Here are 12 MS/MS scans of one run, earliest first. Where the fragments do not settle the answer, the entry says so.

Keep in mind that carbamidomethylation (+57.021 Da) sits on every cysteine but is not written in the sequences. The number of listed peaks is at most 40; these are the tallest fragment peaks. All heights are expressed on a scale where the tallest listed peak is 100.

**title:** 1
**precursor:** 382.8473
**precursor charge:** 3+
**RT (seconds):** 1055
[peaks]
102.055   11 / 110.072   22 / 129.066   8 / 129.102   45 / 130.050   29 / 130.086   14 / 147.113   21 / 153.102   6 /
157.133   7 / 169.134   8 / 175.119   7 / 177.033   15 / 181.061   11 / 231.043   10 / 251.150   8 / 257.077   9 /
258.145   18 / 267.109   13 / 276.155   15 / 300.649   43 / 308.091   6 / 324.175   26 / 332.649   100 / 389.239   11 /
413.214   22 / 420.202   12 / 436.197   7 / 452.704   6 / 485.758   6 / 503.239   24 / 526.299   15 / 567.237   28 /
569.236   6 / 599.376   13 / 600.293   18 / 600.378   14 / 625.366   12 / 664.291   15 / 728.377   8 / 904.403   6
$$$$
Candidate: no reliable match

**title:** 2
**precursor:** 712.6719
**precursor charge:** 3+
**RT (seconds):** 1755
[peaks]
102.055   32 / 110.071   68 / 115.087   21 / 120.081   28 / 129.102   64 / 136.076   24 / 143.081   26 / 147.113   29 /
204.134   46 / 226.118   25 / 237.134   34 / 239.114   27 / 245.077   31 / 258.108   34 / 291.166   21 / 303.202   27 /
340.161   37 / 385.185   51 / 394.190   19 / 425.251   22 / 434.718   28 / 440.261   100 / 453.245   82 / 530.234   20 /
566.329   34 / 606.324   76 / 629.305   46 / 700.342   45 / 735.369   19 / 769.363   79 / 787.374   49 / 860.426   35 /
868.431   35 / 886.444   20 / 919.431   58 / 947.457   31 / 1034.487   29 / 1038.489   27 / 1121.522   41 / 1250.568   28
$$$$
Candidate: no reliable match

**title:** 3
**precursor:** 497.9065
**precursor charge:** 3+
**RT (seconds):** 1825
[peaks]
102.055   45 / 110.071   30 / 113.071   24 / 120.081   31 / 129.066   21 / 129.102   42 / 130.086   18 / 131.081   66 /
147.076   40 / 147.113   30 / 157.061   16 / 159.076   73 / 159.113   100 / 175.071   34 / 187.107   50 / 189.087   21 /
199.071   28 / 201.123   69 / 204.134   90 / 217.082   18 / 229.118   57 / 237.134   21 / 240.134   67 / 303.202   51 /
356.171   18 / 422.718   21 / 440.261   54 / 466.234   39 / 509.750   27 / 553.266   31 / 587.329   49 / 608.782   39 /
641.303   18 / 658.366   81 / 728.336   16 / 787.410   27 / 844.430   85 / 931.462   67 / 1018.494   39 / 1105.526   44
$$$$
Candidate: EKEISDGKAEEEK, probability 0.35 or another sequence or form, probability 0.65
Peaks accounted for: a1 (102.055), y1-H2O (129.102), y1-NH3 (130.086), y1 (147.113), b2-H2O (240.134), y10²⁺ (553.266), b11²⁺ (608.782), y10 (1105.526)

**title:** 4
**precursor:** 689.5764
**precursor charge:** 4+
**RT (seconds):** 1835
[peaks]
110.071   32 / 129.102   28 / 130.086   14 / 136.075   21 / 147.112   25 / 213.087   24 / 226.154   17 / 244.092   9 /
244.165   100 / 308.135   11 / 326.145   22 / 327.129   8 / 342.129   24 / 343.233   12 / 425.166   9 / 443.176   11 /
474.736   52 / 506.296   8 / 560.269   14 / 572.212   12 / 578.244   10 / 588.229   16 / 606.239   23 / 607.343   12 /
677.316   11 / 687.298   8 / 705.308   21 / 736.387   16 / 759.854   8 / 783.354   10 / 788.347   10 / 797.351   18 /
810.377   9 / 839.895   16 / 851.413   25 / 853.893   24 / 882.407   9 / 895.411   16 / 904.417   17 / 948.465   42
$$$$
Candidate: no reliable match

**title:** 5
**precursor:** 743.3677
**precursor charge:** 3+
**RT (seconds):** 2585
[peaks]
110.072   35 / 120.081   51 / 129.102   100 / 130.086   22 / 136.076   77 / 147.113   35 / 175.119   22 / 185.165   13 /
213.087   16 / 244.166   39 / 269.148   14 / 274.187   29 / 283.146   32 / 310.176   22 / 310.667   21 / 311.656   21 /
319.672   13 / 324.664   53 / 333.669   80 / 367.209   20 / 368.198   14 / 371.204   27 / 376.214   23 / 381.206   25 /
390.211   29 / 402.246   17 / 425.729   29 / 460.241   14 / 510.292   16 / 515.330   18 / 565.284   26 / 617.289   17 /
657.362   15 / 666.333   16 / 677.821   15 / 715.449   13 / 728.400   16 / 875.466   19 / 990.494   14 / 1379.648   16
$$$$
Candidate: not identified
Several fragments fit a peptide of similar m/z: RVDGHTLASSNTDFAFSLYK (3+, m/z 743.70): y1 (147.113), y2 (310.176), b3 (371.204), y4 (510.292), b5 (565.284), y5 (657.362), b6 (666.333), y6 (728.400), y7 (875.466), y8 (990.494), y12 (1379.648)

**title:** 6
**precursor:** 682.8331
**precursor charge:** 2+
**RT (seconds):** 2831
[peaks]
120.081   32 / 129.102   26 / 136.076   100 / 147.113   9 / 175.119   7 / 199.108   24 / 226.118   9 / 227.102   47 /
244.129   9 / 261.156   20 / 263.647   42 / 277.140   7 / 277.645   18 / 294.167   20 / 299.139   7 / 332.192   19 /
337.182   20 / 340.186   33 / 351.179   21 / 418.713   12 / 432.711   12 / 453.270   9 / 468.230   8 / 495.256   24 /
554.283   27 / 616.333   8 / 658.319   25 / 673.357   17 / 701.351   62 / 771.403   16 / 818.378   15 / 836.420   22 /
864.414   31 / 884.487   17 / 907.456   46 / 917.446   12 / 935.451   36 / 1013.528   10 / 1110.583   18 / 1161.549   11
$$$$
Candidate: VANYVDWINDR, probability 0.90
Calculated mass: 1363.6521 Da
From protein: Hepatocyte growth factor activator serine protease (HGFAC, Q04756)
Taxon: Homo sapiens
Peaks accounted for: immonium Y (136.076), y1 (175.119), y6 (818.378), y7 (917.446)
Likely also present: RHPYFYAPELLYYANK (3+, m/z 682.35): y1 (147.113), y2 (261.156), b2 (294.167), y3 (332.192), y4 (495.256), b4 (554.283), y5 (658.319), b5 (701.351), y6 (771.403), b6 (864.414), y7 (884.487), b7 (935.451), y8 (1013.528), y9 (1110.583), b9 (1161.549)

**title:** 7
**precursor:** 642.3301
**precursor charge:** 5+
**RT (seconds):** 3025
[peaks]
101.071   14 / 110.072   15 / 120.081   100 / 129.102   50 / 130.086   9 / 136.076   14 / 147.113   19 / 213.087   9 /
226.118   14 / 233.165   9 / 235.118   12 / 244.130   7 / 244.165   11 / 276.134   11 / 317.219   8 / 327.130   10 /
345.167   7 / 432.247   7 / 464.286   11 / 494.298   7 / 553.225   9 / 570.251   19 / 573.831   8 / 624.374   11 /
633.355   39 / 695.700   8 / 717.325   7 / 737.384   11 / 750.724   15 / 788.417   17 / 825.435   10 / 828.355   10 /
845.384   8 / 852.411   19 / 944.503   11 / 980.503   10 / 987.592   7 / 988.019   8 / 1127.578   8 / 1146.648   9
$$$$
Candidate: DKPDNFQLFQSPHGKDLLFKDSADGFLK, probability 0.90
Calculated mass: 3206.6037 Da
From protein: Serotransferrin (TF, Q29443)
Taxon: Bos taurus
Peaks accounted for: immonium Q (101.071), immonium H (110.072), immonium F (120.081), y1-H2O (129.102), y1-NH3 (130.086), y1 (147.113), internal PD (213.087), b2-H2O (226.118), internal PH (235.118), b2 (244.130), internal FQ (276.134), internal PDN (327.130), y4 (464.286), b5-NH3 (553.225), b5 (570.251), b6 (717.325), y7 (737.384), y20³⁺ (750.724), y21³⁺ (788.417), b7-NH3 (828.355), b7 (845.384), y8 (852.411), y17²⁺ (944.503), y9 (980.503), y18²⁺ (988.019), y10 (1127.578)

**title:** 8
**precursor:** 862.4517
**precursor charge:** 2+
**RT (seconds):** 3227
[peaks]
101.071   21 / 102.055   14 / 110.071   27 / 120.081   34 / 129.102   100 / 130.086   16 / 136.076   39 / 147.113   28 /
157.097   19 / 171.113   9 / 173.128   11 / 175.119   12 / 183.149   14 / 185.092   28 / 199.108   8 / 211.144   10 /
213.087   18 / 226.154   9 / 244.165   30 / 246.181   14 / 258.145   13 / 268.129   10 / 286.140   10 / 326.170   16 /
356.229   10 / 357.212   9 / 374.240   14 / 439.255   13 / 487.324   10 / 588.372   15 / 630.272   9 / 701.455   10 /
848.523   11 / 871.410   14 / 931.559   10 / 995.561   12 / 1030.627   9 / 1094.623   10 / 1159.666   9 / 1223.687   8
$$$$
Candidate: SPTSQEVM[+15.9949]FLTIQVK, probability 0.99
Calculated mass: 1722.8862 Da
From protein: Alpha-2-macroglobulin (A2M, Q7SIH1)
Taxon: Bos taurus
Peaks accounted for: immonium Q (101.071), immonium E (102.055), immonium F (120.081), y1-H2O (129.102), y1-NH3 (130.086), y1 (147.113), a2 (157.097), internal PT-CO (171.113), b2 (185.092), internal PT (199.108), y2 (246.181), a3 (258.145), b3-H2O (268.129), b3 (286.140), y3-H2O (356.229), y3-NH3 (357.212), y3 (374.240), y4 (487.324), y5 (588.372), b6 (630.272), y6 (701.455), y7 (848.523), y8-CH4SO (931.559), y8 (995.561), y9-CH4SO (1030.627), y9 (1094.623), y10-CH4SO (1159.666)

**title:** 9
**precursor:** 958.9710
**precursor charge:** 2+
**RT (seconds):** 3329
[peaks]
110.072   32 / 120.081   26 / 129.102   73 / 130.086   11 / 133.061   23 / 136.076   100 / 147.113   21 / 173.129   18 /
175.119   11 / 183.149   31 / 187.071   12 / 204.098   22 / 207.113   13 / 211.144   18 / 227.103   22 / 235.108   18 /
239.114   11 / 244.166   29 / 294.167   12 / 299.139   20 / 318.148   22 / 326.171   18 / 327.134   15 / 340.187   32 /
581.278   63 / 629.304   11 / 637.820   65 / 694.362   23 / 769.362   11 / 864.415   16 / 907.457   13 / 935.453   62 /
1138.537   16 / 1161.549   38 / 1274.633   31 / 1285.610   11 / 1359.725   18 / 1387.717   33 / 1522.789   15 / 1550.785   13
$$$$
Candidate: none found

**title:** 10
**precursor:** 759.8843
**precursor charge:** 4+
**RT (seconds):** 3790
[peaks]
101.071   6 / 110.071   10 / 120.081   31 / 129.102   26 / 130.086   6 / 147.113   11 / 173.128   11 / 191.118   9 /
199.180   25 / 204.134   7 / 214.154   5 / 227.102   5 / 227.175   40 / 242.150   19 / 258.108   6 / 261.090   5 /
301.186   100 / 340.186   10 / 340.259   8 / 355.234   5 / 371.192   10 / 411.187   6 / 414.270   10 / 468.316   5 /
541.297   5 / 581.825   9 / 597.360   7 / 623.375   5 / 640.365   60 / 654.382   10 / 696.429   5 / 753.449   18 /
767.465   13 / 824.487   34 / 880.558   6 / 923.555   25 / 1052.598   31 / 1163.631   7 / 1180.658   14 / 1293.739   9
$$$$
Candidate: QLMEVFKFDTISEKTSDQIHFFFAK, probability 0.60 or another sequence or form, probability 0.40
Peaks accounted for: a1 (101.071), immonium H (110.071), immonium F (120.081), y1-H2O (129.102), y1-NH3 (130.086), y1 (147.113), a2 (214.154), b2 (242.150)

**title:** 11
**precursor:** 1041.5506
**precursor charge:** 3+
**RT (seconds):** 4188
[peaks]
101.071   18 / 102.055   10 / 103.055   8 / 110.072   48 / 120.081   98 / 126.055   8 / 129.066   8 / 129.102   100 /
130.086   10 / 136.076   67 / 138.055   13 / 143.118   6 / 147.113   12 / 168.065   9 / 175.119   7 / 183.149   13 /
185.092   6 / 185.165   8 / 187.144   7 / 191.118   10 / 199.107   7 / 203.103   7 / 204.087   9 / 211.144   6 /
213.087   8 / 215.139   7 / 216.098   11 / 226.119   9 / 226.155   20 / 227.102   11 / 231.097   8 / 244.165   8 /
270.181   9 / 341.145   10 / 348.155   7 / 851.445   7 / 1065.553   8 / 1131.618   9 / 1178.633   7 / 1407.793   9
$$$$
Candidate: no peptide assigned

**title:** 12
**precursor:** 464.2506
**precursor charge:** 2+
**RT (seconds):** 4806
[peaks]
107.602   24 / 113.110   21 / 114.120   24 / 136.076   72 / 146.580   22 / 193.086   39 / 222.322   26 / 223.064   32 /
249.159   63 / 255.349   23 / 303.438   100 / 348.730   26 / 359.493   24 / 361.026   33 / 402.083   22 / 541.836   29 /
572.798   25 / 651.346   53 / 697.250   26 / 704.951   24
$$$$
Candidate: no reliable match

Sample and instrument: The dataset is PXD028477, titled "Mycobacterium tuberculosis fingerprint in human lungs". Organisms in this study: Homo sapiens and Mycobacterium tuberculosis H37Rv. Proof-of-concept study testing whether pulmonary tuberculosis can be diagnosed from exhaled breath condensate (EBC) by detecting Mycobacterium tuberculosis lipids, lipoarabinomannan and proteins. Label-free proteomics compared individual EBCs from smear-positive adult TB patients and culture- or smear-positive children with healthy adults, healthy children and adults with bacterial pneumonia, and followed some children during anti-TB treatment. EBC lyophilised; 35 µg protein in 5% SDS, TCEP/chloroacetamide, S-Trap trypsin digestion; nanoLC C18 50 cm, 60 min gradient, Q Exactive HF-X DDA top12 HCD; Mascot search against human and M. tuberculosis H37Rv. Enzyme: trypsin. Instrument of acquisition: Q Exactive HF-X.